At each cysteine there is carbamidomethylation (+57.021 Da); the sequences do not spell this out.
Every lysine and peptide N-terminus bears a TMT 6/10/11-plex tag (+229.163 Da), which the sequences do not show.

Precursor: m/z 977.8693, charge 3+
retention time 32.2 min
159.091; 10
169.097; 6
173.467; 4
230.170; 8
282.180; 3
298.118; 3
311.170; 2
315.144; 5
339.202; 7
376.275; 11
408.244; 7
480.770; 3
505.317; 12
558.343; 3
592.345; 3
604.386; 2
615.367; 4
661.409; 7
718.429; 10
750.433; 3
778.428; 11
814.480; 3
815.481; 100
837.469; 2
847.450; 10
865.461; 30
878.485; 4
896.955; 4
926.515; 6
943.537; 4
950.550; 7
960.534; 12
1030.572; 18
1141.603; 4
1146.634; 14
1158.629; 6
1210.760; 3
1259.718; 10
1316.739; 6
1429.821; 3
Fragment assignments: 376.28 [y1], 505.32 [y2], 604.39 [y3], 661.41 [y4], 718.43 [y5], 815.48 [y6], 408.24 [y6++], 943.54 [y7], 1030.57 [y8], 1158.63 [y9], 558.34 [b3], 615.37 [b4], 778.43 [b5], 865.46 [b6], 1146.63 [b9], 1259.72 [b10], 1316.74 [b11], 1429.82 [b12], 926.52 [y7-NH3], 1141.60 [y9-NH3], 847.45 [b6-H2O], 960.53 [b7-H2O], 750.43 [a5], 837.47 [a6], 169.10 [internal PA], 282.18 [internal IPA], 311.17 [internal PGGV], 315.14 [internal WQ], 339.20 [internal PAIG], 159.09 [imm. W], 230.17 [whole tag]
Plausible peptides:
#1 LNTGYSIPAIGLGTWQSQPGGVEK (almost certain, 99%)
Modifications: only the fixed ones; Theoretical neutral mass: 2930.5908 Da; Error: -1.6 ppm; Intensity explained: 91%; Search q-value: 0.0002; Protein match: Reductase-like protein (CTHT_0035900, G0S725); Protein positions: 13-36; Precursor neutral mass: 2930.586 Da

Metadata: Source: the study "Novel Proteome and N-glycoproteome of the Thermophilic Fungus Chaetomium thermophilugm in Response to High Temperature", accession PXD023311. The sample was taken from Thermochaetoides thermophila. Recorded for this sample: strain: CGMCC 3.17990; material: mycelium; medium: CCM medium; time: 3 days growth; temperature: 30, 50 and 55 °C mixed in one TMT set; fraction: 3. The peptides come from proteins digested with trypsin. Spectra were acquired by HCD fragmentation; the instrument was Q Exactive Plus.